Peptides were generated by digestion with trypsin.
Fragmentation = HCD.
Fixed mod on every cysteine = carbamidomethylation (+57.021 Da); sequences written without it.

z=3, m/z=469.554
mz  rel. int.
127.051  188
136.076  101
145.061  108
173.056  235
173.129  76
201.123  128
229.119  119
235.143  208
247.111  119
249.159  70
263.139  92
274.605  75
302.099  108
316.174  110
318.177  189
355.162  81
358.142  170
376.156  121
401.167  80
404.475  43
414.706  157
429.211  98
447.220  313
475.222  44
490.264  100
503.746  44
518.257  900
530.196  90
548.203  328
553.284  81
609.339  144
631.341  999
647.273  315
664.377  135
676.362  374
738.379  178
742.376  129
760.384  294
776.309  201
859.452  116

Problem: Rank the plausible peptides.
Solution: GDEVM[Oxidation]VELAENGK
Certainty: 99%

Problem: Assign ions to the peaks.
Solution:
  318.177 y3
  447.220 y4
  518.257 y5
  631.341 y6
  316.174 y6²⁺
  760.384 y7
  859.452 y8
  503.746 y9²⁺
  553.284 y10²⁺
  173.056 b2
  302.099 b3
  401.167 b4
  548.203 b5
  647.273 b6
  776.309 b7
  429.211 y4-H2O
  742.376 y7-H2O
  530.196 b5-H2O
  145.061 a2
  201.123 int(EV-CO)
  229.119 int(EV)
  247.111 int(VM[Oxidation])
  358.142 int(EVM[Oxidation]-H2O)
  376.156 int(EVM[Oxidation])
  475.222 int(EVM[Oxidation]V)

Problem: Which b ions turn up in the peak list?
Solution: b2, b3, b4, b5, b6 and b7.